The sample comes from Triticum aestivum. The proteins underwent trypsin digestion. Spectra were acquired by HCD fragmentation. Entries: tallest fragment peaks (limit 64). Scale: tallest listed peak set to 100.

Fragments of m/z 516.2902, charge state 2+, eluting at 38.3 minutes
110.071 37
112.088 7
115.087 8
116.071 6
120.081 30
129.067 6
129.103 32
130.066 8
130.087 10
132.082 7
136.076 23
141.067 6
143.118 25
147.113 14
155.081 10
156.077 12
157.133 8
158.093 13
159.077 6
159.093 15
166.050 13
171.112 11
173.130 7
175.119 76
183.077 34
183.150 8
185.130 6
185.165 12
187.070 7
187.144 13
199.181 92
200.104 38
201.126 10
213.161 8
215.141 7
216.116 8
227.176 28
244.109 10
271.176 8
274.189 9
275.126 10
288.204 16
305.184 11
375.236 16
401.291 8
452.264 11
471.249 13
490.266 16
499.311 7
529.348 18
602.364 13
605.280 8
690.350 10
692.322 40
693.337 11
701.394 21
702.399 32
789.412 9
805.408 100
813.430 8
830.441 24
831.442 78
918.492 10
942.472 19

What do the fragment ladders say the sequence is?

The precursor, m/z 516.2902 with charge state 2+, has neutral mass 1030.566 Da.

y ions: C-terminus first, starting mass water plus a proton (19.018):
y1 175.119: +156.101 = R
y2 288.204: +113.085 = L/I
y3 375.236: +87.032 = S
y4 490.266: +115.030 = D
y6 692.322: +202.056 = a gap, perhaps D + S
y7 805.408: +113.086 = L/I
y8 918.492: +113.084 = L/I
Last y ion to MH+: 113.08 = L/I

Reading, N- to C-terminus: LLL[202.056]DSLR (unresolved stretches are given as masses). L stands for leucine or isoleucine, which have the same mass.

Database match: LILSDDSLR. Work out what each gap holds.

202.056 Da is SD, whose residues add up to 202.059.
Calculated mass 1030.566 Da; observed 1030.566 Da.

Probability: 0.99
Labelled peaks: 112.088 (R-NH3 immonium); 158.093 (y1-NH3); 175.119 (y1); 199.181 (a2); 227.176 (b2); 271.176 (y2-NH3); 288.204 (y2); 375.236 (y3); 490.266 (y4); 692.322 (y6); 805.408 (y7); 918.492 (y8)